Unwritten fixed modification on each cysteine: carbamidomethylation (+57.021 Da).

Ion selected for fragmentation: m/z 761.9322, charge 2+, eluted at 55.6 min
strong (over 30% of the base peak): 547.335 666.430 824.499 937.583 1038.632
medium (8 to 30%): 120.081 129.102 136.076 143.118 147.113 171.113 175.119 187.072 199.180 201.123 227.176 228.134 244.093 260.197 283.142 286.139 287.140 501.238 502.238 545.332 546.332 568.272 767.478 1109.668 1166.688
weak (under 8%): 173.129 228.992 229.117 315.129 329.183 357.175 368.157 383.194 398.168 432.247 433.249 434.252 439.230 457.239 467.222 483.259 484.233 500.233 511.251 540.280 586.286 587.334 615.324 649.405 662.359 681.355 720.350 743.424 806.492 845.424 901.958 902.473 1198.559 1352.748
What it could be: {"GIGEGATIGTPPALLR": "moderate", "GIGEGATIGTPPALIR": "very weak"}
Precursor neutral mass: 1521.850 Da
Peaks accounted for (top candidate):
824.499,y8
666.430,y6
1038.632,y10
937.583,y9
1166.688,y12
546.332,y11-H2O²⁺
143.118,a2
175.119,y1
767.478,y7
568.272,b7-H2O
171.113,b2
199.180,internal LL-CO
244.093,internal GEG
187.072,internal GE
1109.668,y11
228.134,b3
227.176,internal LL
806.492,y8-H2O
1352.748,y14
649.405,y6-NH3
467.222,b6-H2O
329.183,a4
681.355,b8-H2O
315.129,internal GEGA
357.175,b4
586.286,b7

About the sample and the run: For digestion, trypsin was used. Tandem mass spectra were obtained on Orbitrap Exploris 480 by means of HCD fragmentation.